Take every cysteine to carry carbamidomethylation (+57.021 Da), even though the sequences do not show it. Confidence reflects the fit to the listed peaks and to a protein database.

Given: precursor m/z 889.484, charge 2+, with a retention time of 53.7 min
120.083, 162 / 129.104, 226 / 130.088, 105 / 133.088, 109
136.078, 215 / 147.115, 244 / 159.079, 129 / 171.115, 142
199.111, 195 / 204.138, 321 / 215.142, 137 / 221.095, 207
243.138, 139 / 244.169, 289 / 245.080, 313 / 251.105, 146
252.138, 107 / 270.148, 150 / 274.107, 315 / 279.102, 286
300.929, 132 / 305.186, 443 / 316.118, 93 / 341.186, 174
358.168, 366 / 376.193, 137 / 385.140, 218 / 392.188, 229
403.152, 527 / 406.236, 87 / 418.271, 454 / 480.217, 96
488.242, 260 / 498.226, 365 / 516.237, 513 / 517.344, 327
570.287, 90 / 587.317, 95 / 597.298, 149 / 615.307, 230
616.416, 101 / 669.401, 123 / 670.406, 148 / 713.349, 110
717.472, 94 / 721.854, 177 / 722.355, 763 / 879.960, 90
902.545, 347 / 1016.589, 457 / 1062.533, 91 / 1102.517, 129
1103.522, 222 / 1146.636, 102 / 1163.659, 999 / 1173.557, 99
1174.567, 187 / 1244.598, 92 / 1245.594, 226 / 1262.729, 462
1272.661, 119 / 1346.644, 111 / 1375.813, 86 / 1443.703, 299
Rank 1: SADELVFNGQTVVLTGK, high, 99%
Molecular formula: C78H128N20O27; Monoisotopic mass: 1776.9258 Da; Species: Brochothrix thermosphacta; Precursor neutral mass: 1776.953 Da; Order taken from the database: S1-A2, G9-T11
Fragment annotation: 120.083 = imm F | 129.104 = y1-H2O | 130.088 = y1-NH3 | 147.115 = y1 | 159.079 = b2 | 204.138 = y2 | 215.142 = internal-LT | 243.138 = internal-EL | 245.080 = internal-DE | 274.107 = b3 | 305.186 = y3 | 316.118 = internal-ADE | 358.168 = internal-DEL | 385.140 = b4-H2O | 403.152 = b4 | 418.271 = y4 | 488.242 = a5 | 498.226 = b5-H2O | 516.237 = b5 | 517.344 = y5 | 597.298 = b6-H2O | 615.307 = b6 | 616.416 = y6 | 902.545 = y9 | 1016.589 = y10 | 1146.636 = y11-NH3 | 1163.659 = y11 | 1244.598 = b12-NH3 | 1262.729 = y12 | 1375.813 = y13

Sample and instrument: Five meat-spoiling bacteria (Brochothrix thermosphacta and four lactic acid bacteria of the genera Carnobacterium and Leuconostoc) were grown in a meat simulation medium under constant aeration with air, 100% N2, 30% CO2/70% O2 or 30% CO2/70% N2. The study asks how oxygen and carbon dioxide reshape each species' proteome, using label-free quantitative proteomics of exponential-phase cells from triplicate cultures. Experimental condition: material: bacterial cells; medium: meat simulation medium; time: exponential growth phase. Digestion: trypsin. Which instrument and fragmentation? Q Exactive HF-X and HCD.